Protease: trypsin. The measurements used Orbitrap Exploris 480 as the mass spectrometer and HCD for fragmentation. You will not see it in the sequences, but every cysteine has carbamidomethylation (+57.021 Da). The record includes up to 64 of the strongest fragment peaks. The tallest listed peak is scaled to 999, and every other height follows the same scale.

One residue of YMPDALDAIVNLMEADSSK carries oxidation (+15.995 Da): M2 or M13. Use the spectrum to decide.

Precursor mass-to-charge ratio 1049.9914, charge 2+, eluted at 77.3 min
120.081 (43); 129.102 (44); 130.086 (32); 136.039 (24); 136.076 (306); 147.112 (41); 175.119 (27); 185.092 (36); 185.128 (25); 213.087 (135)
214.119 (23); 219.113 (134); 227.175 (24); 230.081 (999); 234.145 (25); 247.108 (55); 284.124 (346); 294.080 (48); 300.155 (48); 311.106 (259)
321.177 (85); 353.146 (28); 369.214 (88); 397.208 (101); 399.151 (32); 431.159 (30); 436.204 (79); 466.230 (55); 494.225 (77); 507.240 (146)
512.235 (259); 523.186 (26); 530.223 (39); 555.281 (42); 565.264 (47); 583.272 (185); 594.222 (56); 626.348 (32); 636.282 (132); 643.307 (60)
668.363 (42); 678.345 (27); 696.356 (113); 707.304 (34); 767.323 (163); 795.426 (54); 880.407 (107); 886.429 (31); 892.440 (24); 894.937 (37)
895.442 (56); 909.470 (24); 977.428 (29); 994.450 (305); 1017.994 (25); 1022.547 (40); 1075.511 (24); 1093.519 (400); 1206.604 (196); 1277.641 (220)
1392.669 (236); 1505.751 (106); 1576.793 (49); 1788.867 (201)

With the modification at M2, the peptide reads YM(ox)PDALDAIVNLMEADSSK. Supporting ion data: b2 at 311.106, y9 at 994.450 and y10 at 1093.519. Fit: M2, not M13.

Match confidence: firm
Fragment matches: 129.102 [y1-H2O], 130.086 [y1-NH3], 136.076 [imm. Y], 147.112 [y1], 185.092 [PD-CO internal], 185.128 [AL internal], 213.087 [PD internal], 214.119 [VN internal], 234.145 [y2], 247.108 [b2-CH4SO], 284.124 [PDA internal], 300.155 [DAL internal], 311.106 [b2], 321.177 [y3], 397.208 [PDAL internal], 431.159 [M(ox)PDA internal], 436.204 [y4], 507.240 [y5], 512.235 [PDALD internal], 523.186 [b4], 530.223 [b5-CH4SO], 583.272 [PDALDA internal], 594.222 [b5], 636.282 [y6], 643.307 [b6-CH4SO], 707.304 [b6], 767.323 [y7], 880.407 [y8], 886.429 [y17-NH3^2], 894.937 [y17^2], 895.442 [y17^2+i], 977.428 [y9-NH3], 994.450 [y9], 1017.994 [parent-CH4SO^2], 1075.511 [y10-H2O], 1093.519 [y10], 1206.604 [y11], 1277.641 [y12], 1392.669 [y13], 1505.751 [y14], 1576.793 [y15], 1788.867 [y17]